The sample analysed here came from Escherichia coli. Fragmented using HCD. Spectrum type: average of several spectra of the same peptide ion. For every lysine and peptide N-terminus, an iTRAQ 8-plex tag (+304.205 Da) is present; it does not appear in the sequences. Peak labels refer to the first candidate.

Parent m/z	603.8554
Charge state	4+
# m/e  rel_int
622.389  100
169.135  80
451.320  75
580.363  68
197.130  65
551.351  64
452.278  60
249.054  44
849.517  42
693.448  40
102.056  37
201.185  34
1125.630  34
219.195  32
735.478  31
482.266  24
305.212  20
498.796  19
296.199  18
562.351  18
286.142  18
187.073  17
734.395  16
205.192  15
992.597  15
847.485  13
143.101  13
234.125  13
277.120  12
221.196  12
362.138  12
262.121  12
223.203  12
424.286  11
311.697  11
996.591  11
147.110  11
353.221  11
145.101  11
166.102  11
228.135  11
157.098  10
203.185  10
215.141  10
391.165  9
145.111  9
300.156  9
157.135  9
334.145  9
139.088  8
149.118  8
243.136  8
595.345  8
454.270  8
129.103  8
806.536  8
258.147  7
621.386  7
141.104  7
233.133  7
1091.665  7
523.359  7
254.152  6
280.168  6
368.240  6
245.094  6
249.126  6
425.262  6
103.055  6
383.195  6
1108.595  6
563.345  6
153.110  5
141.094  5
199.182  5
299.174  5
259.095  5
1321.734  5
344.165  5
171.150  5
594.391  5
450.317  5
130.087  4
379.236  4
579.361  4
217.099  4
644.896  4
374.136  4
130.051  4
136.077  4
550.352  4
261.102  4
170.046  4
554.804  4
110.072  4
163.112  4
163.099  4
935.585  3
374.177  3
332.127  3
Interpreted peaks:
m/z 451.320: y1 +K
m/z 580.363: y2 +E
m/z 693.448: y3 +L
m/z 806.536: y4 +I
m/z 992.597: y6 +GE
m/z 1091.665: y7 +V
m/z 551.351: b2 +FV
m/z 622.389: b3 +A
m/z 735.478: b4 +I
m/z 849.517: b5 +N
m/z 996.591: b6 +F
m/z 1125.630: b7 +E
m/z 562.351: y2-H2O
m/z 1108.595: b7-NH3
m/z 424.286: a1
m/z 523.359: a2
m/z 594.391: a3
m/z 129.103: int VG-CO
m/z 157.098: int VG
m/z 169.135: int PV-CO
m/z 187.073: int GE
m/z 197.130: int PV
m/z 215.141: int EI-CO
m/z 228.135: int IN
m/z 234.125: int NF-CO
m/z 243.136: int EI
m/z 249.126: int FE-CO
m/z 262.121: int NF
m/z 277.120: int FE
m/z 286.142: int VGE
m/z 296.199: int PVV
m/z 299.174: int AIN
m/z 300.156: int GEI
m/z 353.221: int PVVG
m/z 374.177: int FEP
m/z 391.165: int NFE
m/z 482.266: int PVVGE
m/z 595.345: int PVVGEI
m/z 102.056: imm E
m/z 305.212: cleaved tag
m/z 563.345: y2-H2O 13C
Rank 1: FVAINFEPVVGEILEK
Confidence: almost certain
Molecular formula: C100[13C]14H182N24[15N]2O30
Calculated mass: 2411.3926 Da
Intensity explained: 63%
Bonds covered: 12 of 15
Protein match: tRNA sulfurtransferase (thiI, P77718)
Position in protein: 239-254
Species: Escherichia coli